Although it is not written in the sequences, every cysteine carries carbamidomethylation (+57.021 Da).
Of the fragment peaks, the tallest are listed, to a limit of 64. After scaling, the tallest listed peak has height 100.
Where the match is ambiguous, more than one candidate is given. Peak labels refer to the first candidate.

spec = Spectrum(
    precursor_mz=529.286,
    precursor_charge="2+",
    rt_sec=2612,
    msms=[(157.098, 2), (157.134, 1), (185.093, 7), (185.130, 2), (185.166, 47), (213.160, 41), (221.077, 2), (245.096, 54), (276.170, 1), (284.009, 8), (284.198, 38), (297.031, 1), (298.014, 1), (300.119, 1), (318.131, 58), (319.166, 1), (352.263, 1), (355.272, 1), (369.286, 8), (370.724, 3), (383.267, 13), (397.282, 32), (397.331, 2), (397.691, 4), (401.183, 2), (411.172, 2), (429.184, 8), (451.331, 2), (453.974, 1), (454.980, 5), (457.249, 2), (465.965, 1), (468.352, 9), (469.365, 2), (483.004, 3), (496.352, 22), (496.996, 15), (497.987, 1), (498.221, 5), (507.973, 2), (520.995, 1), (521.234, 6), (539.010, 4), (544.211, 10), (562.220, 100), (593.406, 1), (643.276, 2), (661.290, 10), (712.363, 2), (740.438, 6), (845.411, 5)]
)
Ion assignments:
221.077 y2 +SD
318.131 y3 +P
562.220 y5 +PM[+15.9949]
661.290 y6 +V
845.411 y8 +AL
213.160 b2 +LV
284.198 b3 +A
397.282 b4 +L
496.352 b5 +V
593.406 b6 +P
740.438 b7 +M[+15.9949]
300.119 y3-H2O
498.221 y5-CH4SO
544.211 y5-H2O
643.276 y6-H2O
185.166 a2
369.286 a4
157.098 internal-PS-CO
157.134 internal-AL-CO
185.093 internal-PS
185.130 internal-AL
245.096 internal-PM[+15.9949]
383.267 internal-VALV
429.184 internal-PM[+15.9949]PS
457.249 internal-LVPM[+15.9949]
Top hit: LVALVPM[+15.9949]PSD, high, 99%
PTMs: oxidation on M7
Molecular formula: C47H80N10O15S
Calculated monoisotopic mass: 1056.5525 Da
Backbone bonds with an ion: 7 of 9
Protein match: Grainyhead-like protein 2 homolog (GRHL2, Q6ISB3)
Organism: Homo sapiens
Order not shown by the fragments: L1-V2, S9-D10

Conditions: This sample is of Homo sapiens origin. For these spectra the fragmentation method was HCD.